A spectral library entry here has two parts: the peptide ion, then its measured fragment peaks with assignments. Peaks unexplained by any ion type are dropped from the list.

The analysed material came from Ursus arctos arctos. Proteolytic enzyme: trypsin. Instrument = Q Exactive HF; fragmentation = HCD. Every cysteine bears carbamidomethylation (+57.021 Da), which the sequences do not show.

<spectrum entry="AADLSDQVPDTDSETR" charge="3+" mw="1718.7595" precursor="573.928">
<mz>143.082 173.129 175.119 185.092 187.071 201.124 213.087 244.093 258.109 276.167 331.125 371.193 451.702 458.226 460.702 492.242 607.270 701.315 708.317 823.343 902.390 920.397</mz>
<height>9 12 13 8 7 13 15 7 23 15 10 8 9 7 23 25 10 10 40 34 11 100</height>
<ann>"b2" "int LS-CO" "y1" "int PD-CO" "int AD" "int LS" "int PD" "int DQ" "b3" "y2" "int SDQ" "b4" "y8-H2O 2+" "b5" "y8 2+" "y4" "y5" "b7" "y6" "y7" "y8-H2O" "y8"</ann>
</spectrum>
Probability: 99%

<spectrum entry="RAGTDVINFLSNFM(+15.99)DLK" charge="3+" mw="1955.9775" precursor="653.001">
<mz>147.113 173.129 185.165 201.124 213.160 228.134 260.197 375.225 487.757 501.242 522.256 600.310 605.332 669.328 685.397 713.395 719.376 783.369 799.444 806.406 827.438 870.402 919.487 946.513 974.505 983.486 1066.562 1130.557 1180.596 1244.599</mz>
<height>8 9 8 6 7 9 12 8 14 76 8 100 7 14 14 46 8 14 9 42 84 56 17 25 34 20 8 6 7 6</height>
<ann>"y1" "int LS-CO" "int VI-CO" "int LS" "int VI" "int IN" "y2" "y3" "b9 2+" "b5" "y4" "b6" "y5-CH4SO" "y5" "a7" "b7" "y6-CH4SO" "y6" "a8" "y7-CH4SO" "b8" "y7" "y8-CH4SO" "a9" "b9" "y8" "y9-CH4SO" "y9" "y10-CH4SO" "y10"</ann>
</spectrum>
Probability: 99%

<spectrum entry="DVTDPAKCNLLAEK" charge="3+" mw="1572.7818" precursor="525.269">
<mz>129.103 130.087 141.102 147.113 169.097 187.108 189.087 215.103 217.082 258.145 276.156 297.192 347.194 388.165 460.278 488.269 572.315 680.351 847.434 975.531 1046.571 1143.624</mz>
<height>27 9 7 15 11 100 5 18 5 9 7 6 13 5 9 8 47 7 17 11 8 5</height>
<ann>"y1-H2O" "y1-NH3" "int PA-CO" "y1" "int PA" "a2" "int TD-CO" "b2" "int TD" "y2-H2O" "y2" "int PAK" "y3" "int CNL" "y4" "y8 2+" "y10 2+" "y12 2+" "y7" "y8" "y9" "y10"</ann>
</spectrum>
Probability: 99%

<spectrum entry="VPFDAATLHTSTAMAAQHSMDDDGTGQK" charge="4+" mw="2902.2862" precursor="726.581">
<mz>217.134 245.129 332.192 334.140 360.156 431.193 490.263 502.228 595.741 605.289 720.316 815.697 835.339 882.370 903.069 925.891 966.385 976.413 1035.931 1036.426 1044.940 1053.416 1190.472</mz>
<height>83 28 21 13 46 18 48 14 34 27 26 13 25 14 26 27 45 43 14 28 25 100 50</height>
<ann>"int PF-CO" "int PF" "y3" "int FDA" "int PFD" "int PFDA" "y5" "int PFDAA" "y11 2+" "y6" "y7" "y24 3+" "y8" "y17 2+" "y26 3+" "y18 2+" "y9" "y19 2+" "y20-H2O 2+" "y20-NH3 2+" "y20 2+" "y10" "y11"</ann>
</spectrum>
Probability: 99%

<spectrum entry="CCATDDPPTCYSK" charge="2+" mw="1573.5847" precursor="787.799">
<mz>129.102 133.043 147.113 204.080 232.075 234.145 293.073 321.068 333.122 392.105 397.208 456.190 475.142 493.153 557.239 590.169 608.180 619.254 658.286 705.197 723.207 755.340 834.382 852.392 967.420 1082.447 1183.493 1254.531</mz>
<height>2 8 2 3 2 5 5 24 2 18 4 2 2 3 6 2 2 3 3 5 3 11 6 100 5 4 6 7</height>
<ann>"y1-H2O" "a1" "y1" "int CA-CO" "int CA" "y2" "a2" "b2" "int CAT" "b3" "y3" "int PPTC" "b4-H2O" "b4" "y4" "b5-H2O" "b5" "y11-NH3 2+" "y5" "b6-H2O" "b6" "y6" "y7-H2O" "y7" "y8" "y9" "y10" "y11"</ann>
</spectrum>
Probability: 99%